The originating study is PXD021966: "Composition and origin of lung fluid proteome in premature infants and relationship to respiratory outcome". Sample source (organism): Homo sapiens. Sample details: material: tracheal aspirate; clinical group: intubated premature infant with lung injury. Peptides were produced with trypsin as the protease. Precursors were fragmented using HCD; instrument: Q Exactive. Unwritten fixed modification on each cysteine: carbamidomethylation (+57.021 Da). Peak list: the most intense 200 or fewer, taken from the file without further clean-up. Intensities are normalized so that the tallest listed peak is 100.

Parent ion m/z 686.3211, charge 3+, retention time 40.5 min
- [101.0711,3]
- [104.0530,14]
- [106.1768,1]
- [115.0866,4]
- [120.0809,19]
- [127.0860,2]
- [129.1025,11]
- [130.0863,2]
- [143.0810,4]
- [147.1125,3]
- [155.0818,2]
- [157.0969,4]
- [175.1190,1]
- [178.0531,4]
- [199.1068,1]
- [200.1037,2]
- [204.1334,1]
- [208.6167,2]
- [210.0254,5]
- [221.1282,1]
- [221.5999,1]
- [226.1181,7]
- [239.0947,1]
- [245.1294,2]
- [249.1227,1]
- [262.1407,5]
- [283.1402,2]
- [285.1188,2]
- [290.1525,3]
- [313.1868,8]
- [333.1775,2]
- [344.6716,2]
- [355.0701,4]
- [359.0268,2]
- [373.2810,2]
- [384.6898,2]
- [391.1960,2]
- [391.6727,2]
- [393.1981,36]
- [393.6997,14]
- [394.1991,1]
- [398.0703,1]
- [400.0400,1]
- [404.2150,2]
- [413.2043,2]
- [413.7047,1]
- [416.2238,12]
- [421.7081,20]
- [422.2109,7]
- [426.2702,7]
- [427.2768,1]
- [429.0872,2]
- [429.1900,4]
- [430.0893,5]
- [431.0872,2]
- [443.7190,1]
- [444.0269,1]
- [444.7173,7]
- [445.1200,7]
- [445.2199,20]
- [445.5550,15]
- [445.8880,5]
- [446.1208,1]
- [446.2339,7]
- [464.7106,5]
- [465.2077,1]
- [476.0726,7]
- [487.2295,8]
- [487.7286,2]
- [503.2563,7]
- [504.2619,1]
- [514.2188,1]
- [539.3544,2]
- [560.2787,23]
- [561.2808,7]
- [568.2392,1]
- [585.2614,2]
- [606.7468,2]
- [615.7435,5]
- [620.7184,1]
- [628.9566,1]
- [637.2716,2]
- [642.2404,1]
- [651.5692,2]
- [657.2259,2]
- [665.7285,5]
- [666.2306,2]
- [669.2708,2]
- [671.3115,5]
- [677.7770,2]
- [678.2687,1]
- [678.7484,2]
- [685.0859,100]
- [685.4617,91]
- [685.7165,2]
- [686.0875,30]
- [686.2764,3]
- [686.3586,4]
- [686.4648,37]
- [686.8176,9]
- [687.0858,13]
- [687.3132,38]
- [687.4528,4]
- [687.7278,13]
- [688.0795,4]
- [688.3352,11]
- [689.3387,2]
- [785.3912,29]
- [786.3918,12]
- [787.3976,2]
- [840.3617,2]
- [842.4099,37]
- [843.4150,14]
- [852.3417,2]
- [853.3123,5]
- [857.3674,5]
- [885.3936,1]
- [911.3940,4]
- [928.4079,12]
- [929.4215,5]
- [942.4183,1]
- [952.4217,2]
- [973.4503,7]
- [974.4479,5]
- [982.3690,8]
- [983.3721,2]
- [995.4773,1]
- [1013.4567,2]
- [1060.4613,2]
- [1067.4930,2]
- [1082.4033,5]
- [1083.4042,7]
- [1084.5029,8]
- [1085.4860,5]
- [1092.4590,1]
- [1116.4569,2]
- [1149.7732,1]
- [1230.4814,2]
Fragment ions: 175.1190 y1; 416.2238 y4; 208.6167 y4++; 503.2563 y5; 560.2787 y6; 688.3352 y7; 344.6716 y7++; 785.3912 y8; 393.1981 y8++; 842.4099 y9; 421.7081 y9++; 973.4503 y10; 487.2295 y10++; 157.0969 b2; 1013.4567 b13; 1084.5029 b14; 200.1037 y4-NH3++; 671.3115 y7-NH3; 942.4183 y22-NH3++; 129.1025 a2; 115.0866 internal AA-CO; 127.0860 internal GP-CO; 143.0810 internal AA; 155.0818 internal GP; 226.1181 internal PQ; 283.1402 internal GPQ; 285.1188 internal P[+15.9949]GN; 101.0711 imm(Q); 104.0530 imm(M); 393.6997 y8++ iso1; 394.1991 y8++ iso2; 422.2109 y9++ iso1; 487.7286 y10++ iso1; 504.2619 y5 iso1; 561.2808 y6 iso1; 689.3387 y7 iso1; 786.3918 y8 iso1; 787.3976 y8 iso2; 843.4150 y9 iso1; 974.4479 y10 iso1
Peptide candidates:
1. GVP[+15.9949]GNTGAAGSAGAMGPQGSP[+15.9949]GAR (speculative)
Precursor neutral mass: 2055.941 Da